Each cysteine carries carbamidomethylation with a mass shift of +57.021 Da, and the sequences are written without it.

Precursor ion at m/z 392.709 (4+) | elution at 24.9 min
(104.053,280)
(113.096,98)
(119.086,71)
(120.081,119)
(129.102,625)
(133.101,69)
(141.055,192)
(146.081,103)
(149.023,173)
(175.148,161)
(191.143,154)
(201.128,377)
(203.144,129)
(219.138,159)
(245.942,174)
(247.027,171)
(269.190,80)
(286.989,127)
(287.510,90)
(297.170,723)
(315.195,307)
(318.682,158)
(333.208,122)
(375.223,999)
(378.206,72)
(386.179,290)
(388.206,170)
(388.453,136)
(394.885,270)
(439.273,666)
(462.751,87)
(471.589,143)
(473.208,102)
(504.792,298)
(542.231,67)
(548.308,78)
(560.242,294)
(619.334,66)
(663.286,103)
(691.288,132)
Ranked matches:
1. NRDSSMKLSFRAR: 0.99
PTMs: none; Calculated monoisotopic mass: 1566.8049 Da; Intensity explained: 49%; Bonds covered: 6 of 12; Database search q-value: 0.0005; Source protein: Chromogranin-A (CHGA, P10645); Residues: 367-379; Observed mass: 1566.807 Da; Order not shown by the fragments: N1-D3, S9-R13
Interpreted peaks: 104.05 [imm(M)], 120.08 [imm(F)], 318.68 [y5^2+], 375.22 [y6^2+], 386.18 [b3], 388.21 [prec-18^4+], 388.45 [prec-17^4+], 394.89 [y10^3+], 439.27 [y7^2+], 473.21 [b4], 504.79 [y8^2+], 542.23 [b5-18], 548.31 [y9^2+], 560.24 [b5], 619.33 [y5-17], 663.29 [a6], 691.29 [b6]

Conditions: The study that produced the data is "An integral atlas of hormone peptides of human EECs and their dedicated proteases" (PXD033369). Sample origin: Homo sapiens. Recorded for this sample: genotype: wild type. Note that the peptides were measured with no protease digestion. The instrument in this experiment was Orbitrap Exploris 480.